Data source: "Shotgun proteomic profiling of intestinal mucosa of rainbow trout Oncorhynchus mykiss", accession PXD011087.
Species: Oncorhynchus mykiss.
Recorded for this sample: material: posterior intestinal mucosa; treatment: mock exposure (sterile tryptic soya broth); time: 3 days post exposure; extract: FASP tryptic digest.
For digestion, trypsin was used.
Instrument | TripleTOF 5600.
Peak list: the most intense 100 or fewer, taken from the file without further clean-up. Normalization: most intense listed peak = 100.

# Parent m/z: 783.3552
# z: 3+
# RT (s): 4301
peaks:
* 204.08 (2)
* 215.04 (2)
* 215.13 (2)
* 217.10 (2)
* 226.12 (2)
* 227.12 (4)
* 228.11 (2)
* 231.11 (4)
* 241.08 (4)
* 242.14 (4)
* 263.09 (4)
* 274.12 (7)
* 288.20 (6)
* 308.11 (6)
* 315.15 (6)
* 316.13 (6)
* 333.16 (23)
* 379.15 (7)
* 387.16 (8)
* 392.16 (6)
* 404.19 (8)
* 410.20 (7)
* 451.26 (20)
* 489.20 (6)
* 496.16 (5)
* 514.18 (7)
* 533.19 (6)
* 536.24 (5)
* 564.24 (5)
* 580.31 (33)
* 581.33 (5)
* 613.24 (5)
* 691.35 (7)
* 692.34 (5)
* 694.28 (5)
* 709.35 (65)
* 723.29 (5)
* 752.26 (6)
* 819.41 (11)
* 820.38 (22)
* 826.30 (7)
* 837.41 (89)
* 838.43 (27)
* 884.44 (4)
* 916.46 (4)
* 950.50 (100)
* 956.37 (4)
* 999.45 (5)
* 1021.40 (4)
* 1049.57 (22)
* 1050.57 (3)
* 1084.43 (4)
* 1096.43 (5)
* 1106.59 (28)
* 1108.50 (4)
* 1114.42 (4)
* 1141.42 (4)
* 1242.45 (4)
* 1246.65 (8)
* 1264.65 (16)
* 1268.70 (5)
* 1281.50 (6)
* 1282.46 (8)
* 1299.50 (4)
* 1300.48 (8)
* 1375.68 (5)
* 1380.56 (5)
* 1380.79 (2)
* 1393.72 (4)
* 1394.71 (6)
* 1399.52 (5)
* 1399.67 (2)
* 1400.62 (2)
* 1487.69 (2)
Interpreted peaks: 288.20 y2 +LR | 451.26 y3 +Y | 580.31 y4 +E | 709.35 y5 +E | 837.41 y6 +Q | 950.50 y7 +I | 1049.57 y8 +V | 1106.59 y9 +G | 1264.65 y11 +GT | 1393.72 y12 +E | 333.16 b3 +NAF | 404.19 b4 +A | 1084.43 b9 | 1141.42 b10 +G | 1299.50 b12 +TG | 691.35 y5-H2O | 692.34 y5-NH3 | 819.41 y6-H2O | 820.38 y6-NH3 | 410.20 y6-H2O^2 | 1246.65 y11-H2O | 1375.68 y12-H2O | 999.45 y17-H2O^2 | 1108.50 y19-H2O^2 | 315.15 b3-H2O | 316.13 b3-NH3 | 387.16 b4-NH3 | 1281.50 b12-H2O | 1282.46 b12-NH3 | 1380.56 b13-H2O | 379.15 internal-FAC[+57.0215] | 1050.57 y8 13C
Call: NAFAC[+57.0215]FDEEGTGVIQEEYLR (99%)
Elemental formula: C102H150N26O36S
Calculated mass: 2347.0427 Da
Intensity explained: 73%
Measured neutral mass: 2347.044 Da
Residues whose order the peaks leave open: N1-F3, C5-E8, L19-R20